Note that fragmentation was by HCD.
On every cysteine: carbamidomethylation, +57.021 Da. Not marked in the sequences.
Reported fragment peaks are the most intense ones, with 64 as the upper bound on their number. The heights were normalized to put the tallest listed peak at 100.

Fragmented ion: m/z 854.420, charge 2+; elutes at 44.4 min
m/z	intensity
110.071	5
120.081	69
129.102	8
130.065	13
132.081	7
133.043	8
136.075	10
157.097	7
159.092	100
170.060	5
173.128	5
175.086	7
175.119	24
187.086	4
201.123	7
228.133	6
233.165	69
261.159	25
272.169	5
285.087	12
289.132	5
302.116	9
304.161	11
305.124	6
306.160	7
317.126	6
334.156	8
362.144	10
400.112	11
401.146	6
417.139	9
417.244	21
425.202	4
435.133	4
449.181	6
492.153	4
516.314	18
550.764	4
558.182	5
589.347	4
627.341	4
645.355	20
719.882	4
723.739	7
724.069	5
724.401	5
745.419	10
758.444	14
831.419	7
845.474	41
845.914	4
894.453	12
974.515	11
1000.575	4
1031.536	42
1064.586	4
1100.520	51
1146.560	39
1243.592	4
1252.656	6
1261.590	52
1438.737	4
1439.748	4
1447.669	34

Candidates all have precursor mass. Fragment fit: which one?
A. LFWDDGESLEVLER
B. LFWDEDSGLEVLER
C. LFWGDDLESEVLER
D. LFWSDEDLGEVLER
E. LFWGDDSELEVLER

Best fit: A
The counts of b and y ions that match are 13 for A, 10 for B, 9 for C, 8 for D and 10 for E.

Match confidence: 90%
Fragment matches: 120.08 Imm-F, 159.09 Imm-W, 173.13 internal SL-CO, 175.12 y1, 201.12 internal SL, 233.17 a2, 261.16 b2, 302.12 internal WD, 304.16 y2, 306.16 internal FW-CO, 334.16 internal FW, 417.14 internal WDD, 417.24 y3, 449.18 internal FWD, 516.31 y4, 627.34 y5-H2O, 645.36 y5, 758.44 y6, 845.47 y7, 974.52 y8, 1031.54 y9, 1146.56 y10, 1261.59 y11, 1447.67 y12